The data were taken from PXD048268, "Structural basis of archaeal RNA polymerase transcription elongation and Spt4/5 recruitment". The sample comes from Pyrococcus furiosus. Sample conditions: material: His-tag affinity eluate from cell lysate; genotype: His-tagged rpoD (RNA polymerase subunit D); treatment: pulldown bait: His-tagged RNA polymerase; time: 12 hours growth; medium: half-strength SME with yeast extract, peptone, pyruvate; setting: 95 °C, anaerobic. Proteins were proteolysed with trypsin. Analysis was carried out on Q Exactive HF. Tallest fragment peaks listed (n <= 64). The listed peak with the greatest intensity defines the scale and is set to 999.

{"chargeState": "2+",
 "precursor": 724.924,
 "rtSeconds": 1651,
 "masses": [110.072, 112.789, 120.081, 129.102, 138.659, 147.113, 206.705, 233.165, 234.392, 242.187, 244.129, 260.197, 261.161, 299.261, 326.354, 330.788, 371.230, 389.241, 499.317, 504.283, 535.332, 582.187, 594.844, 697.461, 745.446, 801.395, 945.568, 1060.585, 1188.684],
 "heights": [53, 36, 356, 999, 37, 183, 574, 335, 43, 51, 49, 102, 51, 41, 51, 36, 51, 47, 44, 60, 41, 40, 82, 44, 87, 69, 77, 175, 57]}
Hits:
- FLKDTVDIKEIK	very strong, 99%
Protein's organism: Pyrococcus furiosus; Order not shown by the fragments: F1-L2, K3-D4, T5-V6, D7-K9
Ions assigned:
ion	m/z
y1	147.113
y2	260.197
y3	389.241
y6	745.446
y8	945.568
y10	1188.684
y10(2+)	594.844
b2	261.161
b4	504.283
y1-18	129.102
y2-18	242.187
y3-18	371.230
y4-18	499.317
a2	233.165
internal KD	244.129
imm F	120.081